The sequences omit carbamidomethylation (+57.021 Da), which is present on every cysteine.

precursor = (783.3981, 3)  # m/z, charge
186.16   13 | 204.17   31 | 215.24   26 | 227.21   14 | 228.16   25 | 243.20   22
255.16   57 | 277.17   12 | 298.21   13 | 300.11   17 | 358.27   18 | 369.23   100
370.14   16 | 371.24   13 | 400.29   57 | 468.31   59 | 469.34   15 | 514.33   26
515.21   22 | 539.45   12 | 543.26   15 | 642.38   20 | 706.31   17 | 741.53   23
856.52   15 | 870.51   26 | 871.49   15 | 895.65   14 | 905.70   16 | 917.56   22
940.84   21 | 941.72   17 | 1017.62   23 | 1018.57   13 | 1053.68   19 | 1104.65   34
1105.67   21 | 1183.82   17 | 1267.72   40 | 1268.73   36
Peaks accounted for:
ion	m/z
y2	204.17
y4	400.29
y5	514.33
y6	642.38
y7	741.53
y8	870.51
y9	1017.62
y10	1104.65
y11	1267.72
y17 2+	905.70
y18 2+	940.84
b2	255.16
b3	369.23
b4	468.31
b5	539.45
y2-H2O	186.16
a2	227.21
b3 isotope	370.14
b4 isotope	469.34
y8 isotope	871.49
y9 isotope	1018.57
y10 isotope	1105.67
y11 isotope	1268.73
Sequence: (fo)-IINVAPSDSGVYSFEVQNPVGK
Certainty: 85%
Other possibilities: none in contention
Elemental formula: C105H162N26O35 | Error: +1.2 ppm | Share of listed intensity explained: 69% | Backbone bonds with an ion: 13 of 21 | Source protein: Titin (TTN, Q8WZ42) | Order not shown by the fragments: I1-I2, P6-V11, P19-V20, G21-K22

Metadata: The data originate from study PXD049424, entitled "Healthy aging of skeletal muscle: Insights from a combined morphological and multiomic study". The origin of the sample is Homo sapiens. Sample conditions: material: skeletal muscle biopsy; clinical group: healthy (no neuromuscular disorder); extract: whole tissue protein lysate, tryptic digest. enzyme=trypsin. Mass spectrometer: Orbitrap Fusion Lumos. Fragmentation method: HCD. The fragment scans are low resolution (about ±0.5 m/z).